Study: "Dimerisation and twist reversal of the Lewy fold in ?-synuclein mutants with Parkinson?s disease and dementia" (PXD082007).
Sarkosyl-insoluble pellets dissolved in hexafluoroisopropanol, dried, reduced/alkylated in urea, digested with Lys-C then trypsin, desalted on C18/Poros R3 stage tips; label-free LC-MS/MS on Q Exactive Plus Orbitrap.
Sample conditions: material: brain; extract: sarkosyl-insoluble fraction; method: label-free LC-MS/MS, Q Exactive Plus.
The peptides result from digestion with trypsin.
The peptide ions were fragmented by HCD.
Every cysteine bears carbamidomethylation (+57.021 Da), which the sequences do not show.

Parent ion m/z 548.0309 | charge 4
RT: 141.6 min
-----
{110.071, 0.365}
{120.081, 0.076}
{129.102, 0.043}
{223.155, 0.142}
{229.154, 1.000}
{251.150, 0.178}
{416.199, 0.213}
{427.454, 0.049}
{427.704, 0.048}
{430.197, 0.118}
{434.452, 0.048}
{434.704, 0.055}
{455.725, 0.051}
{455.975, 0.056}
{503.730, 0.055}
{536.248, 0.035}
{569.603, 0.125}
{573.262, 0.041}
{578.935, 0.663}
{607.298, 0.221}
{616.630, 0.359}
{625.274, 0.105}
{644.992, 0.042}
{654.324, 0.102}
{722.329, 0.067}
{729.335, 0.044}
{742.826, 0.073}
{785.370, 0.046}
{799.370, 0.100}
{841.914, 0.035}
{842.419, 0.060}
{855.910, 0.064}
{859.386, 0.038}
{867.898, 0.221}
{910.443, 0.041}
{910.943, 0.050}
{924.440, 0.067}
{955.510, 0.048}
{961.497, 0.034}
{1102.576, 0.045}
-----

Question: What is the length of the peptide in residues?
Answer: Length: 18 residues.

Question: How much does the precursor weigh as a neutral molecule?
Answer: It is 2188.094 Da, since (m/z − 1.00728) × 4 gives that value.

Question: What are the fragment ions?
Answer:
- 229.154: y2
- 578.935: b14^3
- 110.071: immonium H
- 616.630: b15^3
- 867.898: b14^2
- 251.150: b2
- 223.155: a2
- 430.197: b7^2
- 625.274: b5
- 654.324: b16^3
- 120.081: immonium F
- 924.440: b15^2
- 722.329: b6
- 503.730: b8^2
- 859.386: b7
- 536.248: b13^3

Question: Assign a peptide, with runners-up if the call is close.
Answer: HLEMNPHFGSHRYQILPL
Certainty: 99%

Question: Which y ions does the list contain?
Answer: y2.

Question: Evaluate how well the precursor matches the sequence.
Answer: The error is -2.5 ppm, given a calculated m/z of 548.0323.

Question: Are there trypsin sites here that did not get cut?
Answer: Missed sites: 1, after R12.